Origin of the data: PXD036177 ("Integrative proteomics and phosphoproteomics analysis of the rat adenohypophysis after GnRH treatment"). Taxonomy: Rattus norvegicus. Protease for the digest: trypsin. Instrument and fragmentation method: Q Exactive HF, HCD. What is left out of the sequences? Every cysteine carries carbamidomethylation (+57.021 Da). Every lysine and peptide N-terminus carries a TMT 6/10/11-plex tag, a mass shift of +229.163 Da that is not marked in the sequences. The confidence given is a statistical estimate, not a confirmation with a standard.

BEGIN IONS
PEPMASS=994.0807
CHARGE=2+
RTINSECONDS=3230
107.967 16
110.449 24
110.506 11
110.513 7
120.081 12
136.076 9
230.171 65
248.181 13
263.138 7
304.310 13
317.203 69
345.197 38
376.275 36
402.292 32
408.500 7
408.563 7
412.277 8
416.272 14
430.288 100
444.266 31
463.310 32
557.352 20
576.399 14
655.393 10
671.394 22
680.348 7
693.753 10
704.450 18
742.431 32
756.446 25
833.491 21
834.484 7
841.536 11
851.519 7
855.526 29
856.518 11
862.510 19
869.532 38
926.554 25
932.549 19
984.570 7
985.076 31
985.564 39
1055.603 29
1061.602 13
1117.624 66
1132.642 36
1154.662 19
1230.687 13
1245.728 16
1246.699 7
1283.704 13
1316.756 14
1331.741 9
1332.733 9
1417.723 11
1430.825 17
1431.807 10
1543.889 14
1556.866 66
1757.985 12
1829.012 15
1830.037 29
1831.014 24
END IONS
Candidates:
  DVLNALAEVEQLSK: high, 99%
Monoisotopic mass: 1986.1403 Da; Precursor error: +3.3 ppm; Share of listed intensity explained: 51%; Protein's organism: Rattus norvegicus; Neutral mass: 1986.147 Da; Residues the ladder does not order: none
Fragment annotation: y1 376.275, y2 463.310, y3 576.399, y4 704.450, y5 833.491, y6 932.549, y7 1061.602, y8 1132.642, y9 1245.728, y10 1316.756, y11 1430.825, y12 1543.889, b1 345.197, b2 444.266, b3 557.352, b4 671.394, b5 742.431, b6 855.526, b7 926.554, b8 1055.603, b9 1154.662, b10 1283.704, a1 317.203, a2 416.272, precursor-H2O^2 985.076, precursor-NH3^2 985.564, cleaved tag 230.171